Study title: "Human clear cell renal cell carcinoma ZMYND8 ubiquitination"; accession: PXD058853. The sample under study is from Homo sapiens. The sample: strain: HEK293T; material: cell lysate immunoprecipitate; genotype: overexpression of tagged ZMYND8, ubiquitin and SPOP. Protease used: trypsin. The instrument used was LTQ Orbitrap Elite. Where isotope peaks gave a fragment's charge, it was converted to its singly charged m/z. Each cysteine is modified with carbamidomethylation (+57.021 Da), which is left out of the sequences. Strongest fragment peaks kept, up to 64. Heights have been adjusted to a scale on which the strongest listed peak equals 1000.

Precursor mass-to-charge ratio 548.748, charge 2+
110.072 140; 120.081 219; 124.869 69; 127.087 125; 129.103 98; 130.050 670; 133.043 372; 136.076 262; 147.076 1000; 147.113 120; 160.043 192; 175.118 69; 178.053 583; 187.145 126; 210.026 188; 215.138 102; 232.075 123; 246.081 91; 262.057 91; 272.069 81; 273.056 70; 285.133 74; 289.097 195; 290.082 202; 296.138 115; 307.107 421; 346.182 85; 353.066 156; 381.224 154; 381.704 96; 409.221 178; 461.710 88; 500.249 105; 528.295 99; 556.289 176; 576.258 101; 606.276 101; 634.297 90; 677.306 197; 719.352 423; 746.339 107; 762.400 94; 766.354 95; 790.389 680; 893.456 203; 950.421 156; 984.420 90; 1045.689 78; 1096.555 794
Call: ITGHFYACQ, confident
Molecular formula: C49H69N13O14S
Monoisotopic mass: 1095.4808 Da
Explained intensity: 59%
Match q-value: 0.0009
Termini: one end was not made by the enzyme
Residues whose order the peaks leave open: I1-T2, G3-H4
Annotation: H immonium 110.07, F immonium 120.08, y1-NH3 130.05, C(cam) immonium 133.04, Y immonium 136.08, y1 147.08, a2 187.15, b2 215.14, int(AC) 232.08, int(HF) 285.13, y2-H2O 289.10, y2-NH3 290.08, int(TGH) 296.14, y2 307.11, a4 381.22, b4 409.22, a5 528.30, b5 556.29, b6 719.35, a7 762.40, b7 790.39, b8 950.42